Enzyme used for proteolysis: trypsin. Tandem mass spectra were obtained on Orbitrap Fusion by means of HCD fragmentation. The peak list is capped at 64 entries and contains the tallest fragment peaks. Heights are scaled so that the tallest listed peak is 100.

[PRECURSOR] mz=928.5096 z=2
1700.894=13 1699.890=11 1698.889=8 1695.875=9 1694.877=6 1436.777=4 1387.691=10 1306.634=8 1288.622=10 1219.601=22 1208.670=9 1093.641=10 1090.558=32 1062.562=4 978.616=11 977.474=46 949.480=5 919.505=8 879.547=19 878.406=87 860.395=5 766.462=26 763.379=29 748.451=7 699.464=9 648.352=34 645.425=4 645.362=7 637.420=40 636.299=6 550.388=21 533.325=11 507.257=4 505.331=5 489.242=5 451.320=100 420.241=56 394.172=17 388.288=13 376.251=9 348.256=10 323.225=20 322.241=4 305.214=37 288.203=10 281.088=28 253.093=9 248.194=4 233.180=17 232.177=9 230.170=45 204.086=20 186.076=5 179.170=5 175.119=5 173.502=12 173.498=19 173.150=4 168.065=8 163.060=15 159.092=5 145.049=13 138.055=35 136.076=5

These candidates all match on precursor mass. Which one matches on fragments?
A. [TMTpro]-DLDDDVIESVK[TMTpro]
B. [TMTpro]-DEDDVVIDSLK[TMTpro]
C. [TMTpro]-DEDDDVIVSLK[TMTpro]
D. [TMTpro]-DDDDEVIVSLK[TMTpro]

Candidate A. Ion matches (b and y): 18 for A, 9 for B, 3 for C and 3 for D.

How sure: 99%
Fragment annotation: 451.320 y_1+, 878.406 b_5+, 420.241 b_1+, 977.474 b_6+, 637.420 y_3+, 305.214 whole tag, 648.352 b_3+, 1090.558 b_7+, 763.379 b_4+, 766.462 y_4+, 1219.601 b_8+, 550.388 y_2+, 879.547 y_5+, 533.325 b_2+, 978.616 y_6+, 1288.622 b_9-H2O+, 1093.641 y_7+, 1387.691 b_10-H2O+, 1208.670 y_8+, 919.505 precursor-H2O++, 1306.634 b_9+, 748.451 y_4-H2O+, 505.331 a_2+, 949.480 a_6+, 860.395 b_5-H2O+, 1062.562 a_7+, 1436.777 y_10+